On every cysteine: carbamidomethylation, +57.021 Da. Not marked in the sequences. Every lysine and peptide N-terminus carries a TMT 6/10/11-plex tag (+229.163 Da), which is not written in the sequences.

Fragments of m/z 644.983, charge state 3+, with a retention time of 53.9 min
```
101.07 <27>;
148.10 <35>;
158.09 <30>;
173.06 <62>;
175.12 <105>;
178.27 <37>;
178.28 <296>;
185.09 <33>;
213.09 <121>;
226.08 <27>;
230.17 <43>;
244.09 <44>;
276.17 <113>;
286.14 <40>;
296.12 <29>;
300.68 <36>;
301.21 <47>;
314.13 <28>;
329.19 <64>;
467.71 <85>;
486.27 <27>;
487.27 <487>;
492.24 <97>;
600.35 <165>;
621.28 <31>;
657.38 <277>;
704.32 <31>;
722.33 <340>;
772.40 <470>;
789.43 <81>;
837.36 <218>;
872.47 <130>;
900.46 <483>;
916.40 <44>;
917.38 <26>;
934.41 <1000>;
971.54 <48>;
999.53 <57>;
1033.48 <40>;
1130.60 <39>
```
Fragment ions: 175.12 = y1 | 276.17 = y2 | 492.24 = y4 | 621.28 = y5 | 722.33 = y6 | 837.36 = y7 | 934.41 = y8 | 467.71 = y8++ | 1033.48 = y9 | 301.21 = b1 | 487.27 = b3 | 600.35 = b4 | 657.38 = b5 | 772.40 = b6 | 900.46 = b7 | 999.53 = b8 | 158.09 = y1-NH3 | 704.32 = y6-H2O | 916.40 = y8-H2O | 917.38 = y8-NH3 | 872.47 = a7 | 971.54 = a8 | 173.06 = internal GD | 185.09 = internal PD-CO | 213.09 = internal PD | 244.09 = internal DQ | 286.14 = internal DLG | 296.12 = internal PDT-H2O | 314.13 = internal PDT | 101.07 = immonium Q | 230.17 = tag ion
Best match: AADLGDQVPDTESETR
Confidence: 99%
Not ruled out: none close
PTMs: only the fixed ones
Chemical formula: C76[13C]4H130N21[15N]O33
Theoretical neutral mass: 1931.9275 Da
Matched intensity: 88%
Bonds covered: 13 of 15
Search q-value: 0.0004
Cleavage: one end was not made by the enzyme
Residues the ladder does not order: A2-D3, S13-E14

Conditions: Species listed for the study: Canis lupus familiaris and Angiostrongylus vasorum. Sample conditions: material: serum; health: healthy; tmt channels: Angiostrongylus vasorum ESP-treated and PBS control, 5 dogs each; extract: post-polymer N-terminal peptides (TAILS). Digest: trypsin. Instrument used: Orbitrap Fusion Lumos. Fragmentation used: HCD.